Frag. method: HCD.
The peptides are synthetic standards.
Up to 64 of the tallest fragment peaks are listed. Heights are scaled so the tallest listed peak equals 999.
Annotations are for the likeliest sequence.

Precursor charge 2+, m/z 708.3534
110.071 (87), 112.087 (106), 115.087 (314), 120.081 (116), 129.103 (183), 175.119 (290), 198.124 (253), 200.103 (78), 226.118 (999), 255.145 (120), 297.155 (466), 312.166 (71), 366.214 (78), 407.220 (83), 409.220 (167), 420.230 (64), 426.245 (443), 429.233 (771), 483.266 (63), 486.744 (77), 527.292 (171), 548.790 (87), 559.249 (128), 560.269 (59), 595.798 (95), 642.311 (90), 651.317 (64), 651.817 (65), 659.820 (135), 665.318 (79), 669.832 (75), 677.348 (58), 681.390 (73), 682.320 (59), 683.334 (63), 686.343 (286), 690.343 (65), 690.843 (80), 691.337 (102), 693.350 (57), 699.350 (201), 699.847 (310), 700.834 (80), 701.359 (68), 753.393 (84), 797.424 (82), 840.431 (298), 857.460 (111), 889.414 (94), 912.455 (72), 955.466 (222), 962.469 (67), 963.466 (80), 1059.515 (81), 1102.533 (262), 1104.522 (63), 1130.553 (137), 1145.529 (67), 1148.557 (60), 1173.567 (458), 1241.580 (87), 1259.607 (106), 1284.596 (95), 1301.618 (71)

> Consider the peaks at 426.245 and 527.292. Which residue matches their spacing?
With a residue mass of 101.048, threonine (T) matches the gap of 101.047.

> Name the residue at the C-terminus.
R, that is, arginine.

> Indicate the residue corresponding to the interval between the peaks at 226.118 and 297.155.
Delta = 71.037; match: alanine (A) (residue mass 71.037).

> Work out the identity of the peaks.
112.09 = imm(R-NH3), 120.08 = imm(F), 175.12 = y1, 198.12 = a2, 200.10 = QA internal, 226.12 = b2, 255.15 = y2-NH3, 297.16 = b3, 312.17 = y3-NH3, 409.22 = y4-NH3, 420.23 = y8-H2O^2, 426.25 = y4, 429.23 = y8^2, 486.74 = y9^2, 527.29 = y5, 559.25 = b5, 595.80 = y11^2, 651.32 = y12-NH3^2, 651.82 = y12-NH3^2 13C, 659.82 = y12^2, 699.35 = precursor-H2O^2, 699.85 = precursor-NH3^2, 753.39 = y7-NH3, 840.43 = y8-NH3, 857.46 = y8, 889.41 = b8, 955.47 = y9-NH3, 1102.53 = y10-NH3, 1173.57 = y11-NH3, 1241.58 = b12, 1301.62 = y12-NH3

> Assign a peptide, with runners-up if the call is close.
PQAFDSSRTPGPR
Certainty: confident

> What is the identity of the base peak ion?
What appears at m/z 226.118 is b2, namely the first 2 residues (PQ), charge 1+.

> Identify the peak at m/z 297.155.
For m/z 297.155, the assignment is b3: the first 3 residues (PQA), charge 1+.